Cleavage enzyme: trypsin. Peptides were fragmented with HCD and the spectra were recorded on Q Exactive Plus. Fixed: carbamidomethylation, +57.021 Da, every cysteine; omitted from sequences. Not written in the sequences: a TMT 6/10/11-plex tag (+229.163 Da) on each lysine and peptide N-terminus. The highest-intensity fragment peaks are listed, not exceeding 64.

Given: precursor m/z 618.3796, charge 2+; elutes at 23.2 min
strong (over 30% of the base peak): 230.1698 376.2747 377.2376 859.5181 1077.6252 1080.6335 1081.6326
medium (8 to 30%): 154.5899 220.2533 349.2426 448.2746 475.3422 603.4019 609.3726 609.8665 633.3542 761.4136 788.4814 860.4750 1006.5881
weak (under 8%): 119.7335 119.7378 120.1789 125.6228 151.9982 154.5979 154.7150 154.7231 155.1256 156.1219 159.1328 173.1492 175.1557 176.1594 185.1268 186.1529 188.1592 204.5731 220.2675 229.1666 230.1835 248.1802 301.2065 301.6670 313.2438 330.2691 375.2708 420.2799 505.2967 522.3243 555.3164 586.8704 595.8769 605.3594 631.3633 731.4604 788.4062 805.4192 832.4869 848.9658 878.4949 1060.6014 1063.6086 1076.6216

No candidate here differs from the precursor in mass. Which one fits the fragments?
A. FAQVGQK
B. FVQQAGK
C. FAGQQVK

C fits best. Looking at matched b and y ions, we get 6 for A, 4 for B and 12 for C.

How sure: very high
Annotation:
- tag ion, 230.1698
- a1, 349.2426
- y1, 376.2747
- b1, 377.2376
- a2, 420.2799
- b2, 448.2746
- y2, 475.3422
- b3, 505.2967
- y3, 603.4019
- a4, 605.3594
- precursor-H2O(2+), 609.3726
- precursor-NH3(2+), 609.8665
- b4, 633.3542
- y4, 731.4604
- b5, 761.4136
- y5, 788.4814
- a6, 832.4869
- y6, 859.5181
- b6, 860.4750